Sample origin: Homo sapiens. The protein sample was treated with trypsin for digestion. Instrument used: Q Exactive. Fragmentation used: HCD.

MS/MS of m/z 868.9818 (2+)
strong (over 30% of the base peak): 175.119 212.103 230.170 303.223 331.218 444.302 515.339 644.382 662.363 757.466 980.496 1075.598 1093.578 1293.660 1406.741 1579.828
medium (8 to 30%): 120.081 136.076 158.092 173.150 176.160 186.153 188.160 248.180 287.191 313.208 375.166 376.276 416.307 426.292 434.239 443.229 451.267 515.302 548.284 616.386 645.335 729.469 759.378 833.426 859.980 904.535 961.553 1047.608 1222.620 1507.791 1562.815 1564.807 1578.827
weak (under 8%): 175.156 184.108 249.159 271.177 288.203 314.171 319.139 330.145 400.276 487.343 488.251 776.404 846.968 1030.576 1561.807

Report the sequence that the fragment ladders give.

Since the precursor at m/z 868.9818 has charge 2+, its neutral mass is 1735.949 Da.

y ions read from the C-terminal end; the starting point is water plus a proton (19.018):
y1 175.119: +156.101 = R
y2 288.203: +113.084 = L/I
y3 451.267: +163.064 = Y
y5 662.363: +211.096 = tentatively N + P, order unknown
y6 776.404: +114.041 = N
y7 833.426: +57.022 = G
y8 980.496: +147.070 = F
y9 1093.578: +113.082 = L/I
y10 1222.620: +129.042 = E
y11 1293.660: +71.040 = A
y12 1406.741: +113.081 = L/I
Gap between the last y ion and the whole peptide (MH+): 330.22 = T with the terminal +229.16

b ladder from the N-terminus, baseline proton = 1.007:
b1 331.218: +330.211 = T with the terminal +229.16
b2 444.302: +113.084 = L/I
b3 515.339: +71.037 = A
b4 644.382: +129.043 = E
b5 757.466: +113.084 = L/I
b6 904.535: +147.069 = F
b7 961.553: +57.018 = G
b8 1075.598: +114.045 = N

These singly charged ions give only part of the sequence: [+229.1629]-TLAELFGN[211.096]YLR. I and L are not distinguished.

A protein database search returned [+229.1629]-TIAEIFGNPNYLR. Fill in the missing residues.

The gap of 211.096 is PN, calculated 211.096.
The whole peptide comes to 1735.946 Da, against 1735.949 measured.

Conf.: 0.99
What each peak is:
175.119 → y1
288.203 → y2
451.267 → y3
662.363 → y5
776.404 → y6
833.426 → y7
980.496 → y8
1093.578 → y9
1222.620 → y10
1293.660 → y11
1406.741 → y12
331.218 → b1
444.302 → b2
515.339 → b3
644.382 → b4
757.466 → b5
904.535 → b6
961.553 → b7
1075.598 → b8
158.092 → y1-17
271.177 → y2-17
434.239 → y3-17
548.284 → y4-17
645.335 → y5-17
759.378 → y6-17
426.292 → b2-18
303.223 → a1
416.307 → a2
487.343 → a3
616.386 → a4
729.469 → a5
1047.608 → a8
859.980 → precursor-18^2
184.108 → internal NP-28
212.103 → internal NP
314.171 → internal IAE
319.139 → internal FGN
375.166 → internal PNY
488.251 → internal PNYL
120.081 → imm(F)
136.076 → imm(Y)
230.170 → tag ion